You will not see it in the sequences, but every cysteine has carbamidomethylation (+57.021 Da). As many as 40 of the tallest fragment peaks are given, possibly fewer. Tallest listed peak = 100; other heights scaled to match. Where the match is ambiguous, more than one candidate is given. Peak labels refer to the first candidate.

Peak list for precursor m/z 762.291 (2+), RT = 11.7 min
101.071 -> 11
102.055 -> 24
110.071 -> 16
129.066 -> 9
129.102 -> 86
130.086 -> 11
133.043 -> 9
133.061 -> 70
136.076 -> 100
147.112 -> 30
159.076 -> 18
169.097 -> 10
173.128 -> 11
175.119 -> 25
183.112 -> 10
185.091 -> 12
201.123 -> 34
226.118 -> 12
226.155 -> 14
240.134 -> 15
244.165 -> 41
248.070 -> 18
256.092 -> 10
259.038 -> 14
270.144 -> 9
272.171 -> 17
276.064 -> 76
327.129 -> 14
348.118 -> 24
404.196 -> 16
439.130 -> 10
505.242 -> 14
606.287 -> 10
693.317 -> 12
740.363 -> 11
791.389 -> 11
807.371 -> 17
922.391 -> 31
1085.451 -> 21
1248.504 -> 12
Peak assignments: 147.112 (y1 +K), 244.165 (y2 +P), 404.196 (y3 +C), 505.242 (y4 +T), 606.287 (y5 +T), 693.317 (y6 +S), 807.371 (y7 +N), 922.391 (y8 +D), 1085.451 (y9 +Y), 1248.504 (y10 +Y), 276.064 (b2 +DC), 439.130 (b3 +Y), 129.102 (y1-18), 130.086 (y1-17), 226.155 (y2-18), 248.070 (a2), 133.043 (Imm-C(cam)), 136.076 (Imm-Y)
Candidate sequences:
* DCYYDNSTTCPK, 99%
Monoisotopic mass: 1522.5704 Da
Share of listed intensity explained: 58%
Bonds covered: 10 of 11
Protein's organism: Homo sapiens
Observed mass: 1522.567 Da

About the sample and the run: Taxonomy: Homo sapiens. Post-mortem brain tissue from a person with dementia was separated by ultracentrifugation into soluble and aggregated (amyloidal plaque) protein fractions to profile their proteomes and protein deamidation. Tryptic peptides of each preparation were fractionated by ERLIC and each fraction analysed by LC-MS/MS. Experimental condition: run type: fraction series; material: post-mortem brain tissue; clinical group: dementia; fraction: ERLIC fraction 12. Protease for the digest: trypsin. Dissociation method: HCD.